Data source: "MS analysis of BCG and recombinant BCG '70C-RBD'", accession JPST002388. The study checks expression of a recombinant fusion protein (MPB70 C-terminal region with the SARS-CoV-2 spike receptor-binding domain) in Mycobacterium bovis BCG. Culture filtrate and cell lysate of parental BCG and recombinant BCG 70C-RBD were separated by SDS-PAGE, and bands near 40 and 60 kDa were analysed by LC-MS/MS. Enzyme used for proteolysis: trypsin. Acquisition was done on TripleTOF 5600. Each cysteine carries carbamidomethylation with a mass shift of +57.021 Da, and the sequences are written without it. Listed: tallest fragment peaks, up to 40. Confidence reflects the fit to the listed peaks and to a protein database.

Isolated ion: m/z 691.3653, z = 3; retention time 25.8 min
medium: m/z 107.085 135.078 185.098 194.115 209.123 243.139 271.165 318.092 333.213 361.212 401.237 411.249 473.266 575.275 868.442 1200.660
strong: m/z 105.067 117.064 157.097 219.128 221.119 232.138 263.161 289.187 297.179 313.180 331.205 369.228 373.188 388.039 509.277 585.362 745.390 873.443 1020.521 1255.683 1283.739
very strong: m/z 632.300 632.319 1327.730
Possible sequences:
1. LGVPFQPELAFGAIGEDGVR (0.90)
Formula: C95H146N24O28
Calculated monoisotopic mass: 2071.0738 Da
Error: +0.1 ppm
Share of listed intensity explained: 32%
Bonds covered: 7 of 19
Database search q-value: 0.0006
Fragment annotation: 331.205 -> y3, 373.188 -> internal PFQ, 575.275 -> y5, 632.300 -> y6, 745.390 -> y7, 868.442 -> b8, 873.443 -> y9, 1020.521 -> y10, 1327.730 -> b13